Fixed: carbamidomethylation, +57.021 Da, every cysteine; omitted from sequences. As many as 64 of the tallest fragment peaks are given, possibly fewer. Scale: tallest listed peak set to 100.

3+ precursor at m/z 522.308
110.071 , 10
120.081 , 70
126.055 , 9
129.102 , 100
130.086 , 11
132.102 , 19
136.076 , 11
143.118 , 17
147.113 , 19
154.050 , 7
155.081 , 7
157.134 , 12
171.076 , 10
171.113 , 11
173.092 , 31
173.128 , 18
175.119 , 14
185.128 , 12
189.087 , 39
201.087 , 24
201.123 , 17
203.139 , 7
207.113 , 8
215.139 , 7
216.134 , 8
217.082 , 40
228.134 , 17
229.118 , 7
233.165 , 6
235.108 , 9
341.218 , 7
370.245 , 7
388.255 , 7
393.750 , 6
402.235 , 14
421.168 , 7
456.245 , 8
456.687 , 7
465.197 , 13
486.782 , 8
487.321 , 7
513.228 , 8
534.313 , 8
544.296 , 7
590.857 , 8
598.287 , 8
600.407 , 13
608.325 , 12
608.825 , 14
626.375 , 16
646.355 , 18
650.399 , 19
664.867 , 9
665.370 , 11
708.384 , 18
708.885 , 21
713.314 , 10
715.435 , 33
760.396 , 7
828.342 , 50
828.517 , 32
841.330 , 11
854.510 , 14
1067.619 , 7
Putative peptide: AEIAINVHLDTLKK
Confidence in the match: 0.90
PTMs: none
Share of listed intensity explained: 24%
Bond coverage: 6 of 13
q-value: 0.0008
Protein: Cyclic nucleotide-gated channel alpha-1 (CNGA1, Q00194)
Observed mass: 1563.902 Da
Residues whose order the peaks leave open: A1-E2, N6-V7, H8-K13
Ions assigned:
mz,ion
147.113,y1
854.510,y7
1067.619,y9
534.313,y9++
590.857,y10++
626.375,y11++
201.087,b2
129.102,y1-H2O
130.086,y1-NH3
173.092,a2
110.071,H immonium

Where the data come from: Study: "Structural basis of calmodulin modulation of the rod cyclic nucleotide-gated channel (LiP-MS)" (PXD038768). Derived from Bos taurus. Sample conditions: material: rod outer segment membranes. enzyme=trypsin. Instrument: Orbitrap Exploris 480 (fragmentation by HCD).